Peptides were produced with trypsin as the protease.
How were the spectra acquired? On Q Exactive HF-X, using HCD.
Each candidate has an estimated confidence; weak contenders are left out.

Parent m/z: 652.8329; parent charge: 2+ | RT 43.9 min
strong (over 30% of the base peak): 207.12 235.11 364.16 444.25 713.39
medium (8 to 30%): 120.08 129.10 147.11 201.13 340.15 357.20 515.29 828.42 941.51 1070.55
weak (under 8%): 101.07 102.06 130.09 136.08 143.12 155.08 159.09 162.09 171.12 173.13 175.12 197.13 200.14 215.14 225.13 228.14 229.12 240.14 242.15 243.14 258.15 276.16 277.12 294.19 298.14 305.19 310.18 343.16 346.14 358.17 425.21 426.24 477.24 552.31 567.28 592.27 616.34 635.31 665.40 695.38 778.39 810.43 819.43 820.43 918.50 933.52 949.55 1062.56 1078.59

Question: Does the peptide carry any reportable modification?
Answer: No modifications to list.

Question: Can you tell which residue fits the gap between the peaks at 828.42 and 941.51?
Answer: Gap of 113.09 observed, consistent with residue mass 113.08 for leucine or isoleucine (L/I).

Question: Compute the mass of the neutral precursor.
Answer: 1303.651 Da, which is the difference m/z − 1.00728 multiplied by 2.

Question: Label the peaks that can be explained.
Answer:
ion	m/z
a2	207.12
y7	713.39
b2	235.11
y4	444.25
b3	364.16
y8	828.42
y9	941.51
F immonium	120.08
y10	1070.55
y1-H2O	129.10
int(LD-CO)	201.13
y5	515.29
int(ELD-H2O)	340.15
y7(2+)	357.20
y1	147.11
int(EL-CO)	215.14
int(ELD)	358.17
int(FE)	277.12
int(EL-H2O)	225.13
int(LD)	229.12
int(PAE)	298.14
y6	616.34
int(EL)	243.14
E immonium	102.06
y2	276.16
b4	477.24
y7-H2O	695.38
int(PTAPAE)	567.28
y1-NH3	130.09
b5	592.27
y2-H2O	258.15
int(APA)	240.14
y4-H2O	426.24
b3-H2O	346.14

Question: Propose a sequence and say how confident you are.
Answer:
  SFELDPTAPAEK	confident, 99%

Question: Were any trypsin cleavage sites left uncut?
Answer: None present.

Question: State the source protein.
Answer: DsbA family oxidoreductase (BTBSAS_180002, A0A1D2L0D1, Brochothrix thermosphacta), residues 37 to 48.